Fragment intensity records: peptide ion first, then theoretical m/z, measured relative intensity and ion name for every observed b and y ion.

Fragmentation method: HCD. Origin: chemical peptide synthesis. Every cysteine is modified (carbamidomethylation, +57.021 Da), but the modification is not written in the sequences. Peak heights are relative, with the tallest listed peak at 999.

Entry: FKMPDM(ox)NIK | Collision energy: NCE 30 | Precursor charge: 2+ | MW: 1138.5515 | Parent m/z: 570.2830
Product m/z	height	Annotation
147.113	80	y1
276.171	539	b2
367.181	40	y6^2+
374.240	30	y3
407.211	420	b3
432.701	40	y7^2+
496.749	120	y8^2+
521.275	100	y4
619.291	10	b5
636.302	50	y5
733.355	999	y6
864.395	719	y7
880.369	10	b7
992.490	10	y8
993.453	10	b8

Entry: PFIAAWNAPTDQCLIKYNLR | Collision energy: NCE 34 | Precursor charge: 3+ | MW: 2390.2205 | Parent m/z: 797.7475
Product m/z	height	Annotation
175.119	130	y1
245.128	999	b2
288.203	40	y2
358.213	340	b3
402.246	140	y3
429.250	190	b4
500.287	110	b5
540.305	30	y8^2+
565.309	280	y4
604.334	60	y9^2+
661.848	60	y10^2+
686.366	40	b6
693.404	360	y5
712.372	70	y11^2+
760.898	509	y12^2+
796.417	160	y13^2+
800.409	30	b7
806.488	210	y6
853.438	60	y14^2+
871.446	30	b8
919.572	130	y7
946.478	60	y15^2+
981.996	30	y16^2+
1017.515	30	y17^2+
1074.057	10	y18^2+
1079.603	150	y8
1207.662	170	y9
1322.688	70	y10
1423.736	70	y11
1520.789	340	y12
1591.826	60	y13
1705.869	40	y14

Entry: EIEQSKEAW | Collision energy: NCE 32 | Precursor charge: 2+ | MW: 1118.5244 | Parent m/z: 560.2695
Product m/z	height	Annotation
205.097	999	y1
243.134	270	b2
276.134	270	y2
372.177	50	b3
533.272	320	y4
620.304	749	y5
748.362	300	y6
844.405	90	b7
877.405	509	y7
915.442	150	b8

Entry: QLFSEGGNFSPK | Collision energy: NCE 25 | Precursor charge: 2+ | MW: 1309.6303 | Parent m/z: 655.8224
Product m/z	height	Annotation
147.113	70	y1
242.150	511	b2
244.166	325	y2
331.198	256	y3
389.218	232	b3
461.717	93	y9^2+
476.250	46	b4
478.266	46	y4
535.251	186	y10^2+
591.793	46	y11^2+
592.309	70	y5
605.293	46	b5
649.330	163	y6
706.352	999	y7
835.394	418	y8
922.427	790	y9
1069.495	953	y10
1182.579	93	y11

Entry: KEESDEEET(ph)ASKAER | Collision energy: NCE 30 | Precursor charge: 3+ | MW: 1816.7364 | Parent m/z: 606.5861
Product m/z	height	Annotation
175.119	323	y1
252.150	123	y4^2+
258.145	215	b2
295.666	123	y5^2+
331.185	415	y6^2+
375.199	430	y3
421.692	92	y7^2+
486.213	123	y8^2+
503.294	200	y4
589.246	277	b5
590.326	999	y5
661.363	338	y6
716.285	400	y12^2+
718.289	384	b6
780.807	430	y13^2+
845.328	369	y14^2+
847.332	430	b7
976.374	261	b8

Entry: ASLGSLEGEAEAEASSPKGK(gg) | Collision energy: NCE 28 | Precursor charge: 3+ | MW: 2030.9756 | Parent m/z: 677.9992
Product m/z	height	Annotation
131.081	120	y1^2+
159.076	170	b2
272.160	90	b3
315.682	40	y5^2+
329.182	120	b4
359.198	40	y6^2+
394.717	50	y7^2+
416.214	70	b5
446.272	50	y3
459.238	40	y8^2+
494.757	60	y9^2+
529.298	70	b6
543.325	979	y4
594.796	50	y11^2+
630.357	559	y5
658.341	120	b7
659.318	50	y12^2+
687.828	180	y13^2+
715.362	40	b8
717.389	999	y6
752.350	230	y14^2+
788.426	869	y7
808.892	190	y15^2+
844.405	150	b9
852.408	180	y16^2+
880.919	689	y17^2+
886.421	80	b19^2+
915.442	120	b10
917.469	519	y8
937.461	260	y18^2+
980.977	40	y19^2+
988.506	450	y9
1044.484	230	b11
1115.521	140	b12
1117.548	200	y10
1188.585	170	y11
1244.564	60	b13
1317.628	20	y12
1374.650	90	y13

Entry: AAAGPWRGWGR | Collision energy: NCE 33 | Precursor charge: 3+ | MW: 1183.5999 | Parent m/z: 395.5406
Product m/z	height	Annotation
143.081	260	b2
175.119	110	y1
214.119	10	b3
232.140	30	y2
316.175	20	y5^2+
384.201	10	b8^2+
409.214	70	y6^2+
418.220	20	y3
457.741	160	y7^2+
475.241	170	y4
477.241	20	b9^2+
486.252	420	y8^2+
521.770	999	y9^2+
557.289	320	y10^2+

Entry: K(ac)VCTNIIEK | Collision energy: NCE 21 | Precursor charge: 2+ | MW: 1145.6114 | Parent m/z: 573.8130
Product m/z	height	Annotation
147.113	80	y1
270.181	420	b2
276.155	100	y2
389.239	90	y3
430.212	80	b3
439.226	10	y7^2+
616.366	50	y5
645.302	10	b5
717.414	140	y6
758.387	80	b6
871.471	50	b7
877.445	999	y7
976.513	100	y8
1000.513	70	b8

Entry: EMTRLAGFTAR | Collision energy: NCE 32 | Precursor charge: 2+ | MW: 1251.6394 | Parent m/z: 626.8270
Product m/z	height	Annotation
175.119	999	y1
246.156	70	y2
261.090	120	b2
347.204	100	y3
446.262	30	y8^2+
494.272	50	y4
496.785	90	y9^2+
518.239	200	b4
551.294	490	y5
562.306	749	y10^2+
622.331	709	y6
702.360	120	b6
735.415	669	y7
759.382	130	b7
906.450	280	b8
1007.498	230	b9
1078.535	320	b10

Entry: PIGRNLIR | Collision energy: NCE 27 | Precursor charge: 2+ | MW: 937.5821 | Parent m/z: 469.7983
Product m/z	height	Annotation
175.119	999	y1
211.144	130	b2
288.203	29	y2
326.200	87	b6^2+
364.730	87	y6^2+
382.742	72	b7^2+
401.287	29	y3
421.272	58	y7^2+
424.267	58	b4
515.330	87	y4
538.310	29	b5
651.394	130	b6
728.453	29	y6
764.478	652	b7

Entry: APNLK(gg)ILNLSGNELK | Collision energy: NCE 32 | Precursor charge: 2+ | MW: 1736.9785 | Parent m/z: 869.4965
Product m/z	height	Annotation
147.113	170	y1
169.097	140	b2
260.197	230	y2
283.140	400	b3
389.239	60	y3
396.224	340	b4
503.282	80	y4
560.304	240	y5
638.362	450	b5
647.336	490	y6
671.888	70	y11^2+
739.902	60	b13^2+
751.446	310	b6
760.420	310	y7
785.452	40	y13^2+
833.978	360	y14^2+
864.530	140	b7
874.463	659	y8
978.573	50	b8
987.547	999	y9
1091.657	90	b9
1100.631	999	y10
1178.689	30	b10
1342.769	490	y11
1455.853	170	y12
1478.796	40	b13
1569.896	160	y13

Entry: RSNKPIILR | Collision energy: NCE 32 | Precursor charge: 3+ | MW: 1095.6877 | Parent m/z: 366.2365
Product m/z	height	Annotation
175.119	599	y1
244.140	180	b2
288.203	220	y2
292.169	150	b5^2+
306.216	150	y5^2+
348.711	20	b6^2+
358.183	360	b3
401.287	999	y3
486.278	719	b4
514.371	839	y4
611.424	839	y5
696.415	10	b6

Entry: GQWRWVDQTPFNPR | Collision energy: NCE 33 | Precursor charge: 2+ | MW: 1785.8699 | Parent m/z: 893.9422
Product m/z	height	Annotation
175.119	80	y1
186.087	90	b2
272.172	240	y2
372.167	40	b3
386.215	40	y3
528.268	130	b4
630.336	230	y5
708.363	30	y11^2+
714.347	40	b5
731.383	70	y6
801.402	50	y12^2+
813.415	60	b6
859.442	909	y7
928.442	999	b7
974.469	180	y8
1056.501	60	b8
1073.537	140	y9
1157.549	150	b9
1259.617	250	y10
1401.670	50	b11
1515.713	140	b12

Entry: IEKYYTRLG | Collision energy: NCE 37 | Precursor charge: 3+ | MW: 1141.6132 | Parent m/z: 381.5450
Product m/z	height	Annotation
189.123	40	y2
243.134	10	b2
345.224	120	y3
446.272	470	y4
450.751	20	y7^2+
534.292	20	b4
609.336	739	y5
697.356	20	b5
772.399	999	y6
900.494	20	y7